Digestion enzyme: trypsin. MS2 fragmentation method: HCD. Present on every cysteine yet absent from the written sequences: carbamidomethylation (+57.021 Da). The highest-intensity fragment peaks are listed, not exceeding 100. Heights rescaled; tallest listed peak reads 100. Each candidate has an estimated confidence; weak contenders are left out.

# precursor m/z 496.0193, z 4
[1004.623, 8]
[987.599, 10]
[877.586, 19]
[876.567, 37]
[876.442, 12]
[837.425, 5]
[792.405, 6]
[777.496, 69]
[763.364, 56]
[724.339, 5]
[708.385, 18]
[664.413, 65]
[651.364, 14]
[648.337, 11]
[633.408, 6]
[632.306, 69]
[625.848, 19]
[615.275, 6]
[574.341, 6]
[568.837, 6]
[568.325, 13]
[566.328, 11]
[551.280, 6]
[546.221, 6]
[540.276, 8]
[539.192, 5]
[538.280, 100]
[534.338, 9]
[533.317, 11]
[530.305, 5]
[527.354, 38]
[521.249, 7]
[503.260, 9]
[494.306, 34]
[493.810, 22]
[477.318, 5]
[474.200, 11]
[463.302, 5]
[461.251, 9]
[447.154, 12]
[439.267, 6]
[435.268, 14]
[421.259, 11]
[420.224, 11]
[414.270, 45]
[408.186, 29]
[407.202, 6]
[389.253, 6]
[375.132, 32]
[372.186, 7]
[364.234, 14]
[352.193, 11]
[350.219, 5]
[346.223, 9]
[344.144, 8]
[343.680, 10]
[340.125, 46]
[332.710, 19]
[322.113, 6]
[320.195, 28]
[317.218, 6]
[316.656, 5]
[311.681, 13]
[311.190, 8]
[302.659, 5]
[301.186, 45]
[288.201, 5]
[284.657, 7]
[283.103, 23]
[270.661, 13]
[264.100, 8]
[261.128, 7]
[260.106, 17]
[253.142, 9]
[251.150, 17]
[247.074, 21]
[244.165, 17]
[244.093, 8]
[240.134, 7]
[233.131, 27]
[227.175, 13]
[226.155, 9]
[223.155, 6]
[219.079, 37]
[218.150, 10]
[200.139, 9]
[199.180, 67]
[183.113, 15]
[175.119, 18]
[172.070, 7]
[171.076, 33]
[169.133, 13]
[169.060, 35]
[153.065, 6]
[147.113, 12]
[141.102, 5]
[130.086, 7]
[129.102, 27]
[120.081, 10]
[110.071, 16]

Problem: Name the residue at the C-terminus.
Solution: Lysine, K.

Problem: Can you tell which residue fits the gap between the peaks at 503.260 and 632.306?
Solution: The distance between the peaks is 129.046, which fits the residue mass of glutamate (E), 129.043.

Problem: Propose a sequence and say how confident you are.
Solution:
  M[Oxidation]IKNEVDMQVLHLLGPK (99%)

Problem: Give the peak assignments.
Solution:
147.113  y_1
244.165  y_2
301.186  y_3
414.270  y_4
527.354  y_5
664.413  y_6
332.710  y_6^2
777.496  y_7
389.253  y_7^2
876.567  y_8
1004.623  y_9
625.848  y_11^2
261.128  b_2
503.260  b_4
632.306  b_5
316.656  b_5^2
129.102  y_1-H2O
130.086  y_1-NH3
226.155  y_2-H2O
987.599  y_9-NH3
494.306  y_9-NH3^2
439.267  b_4-CH4SO
615.275  b_5-NH3
233.131  a_2
344.144  internal EVD
350.219  internal VLH
364.234  internal LHL
372.186  internal KNE
375.132  internal DMQ
463.302  internal VLHL
474.200  internal VDMQ
477.318  internal LHLL
110.071  imm H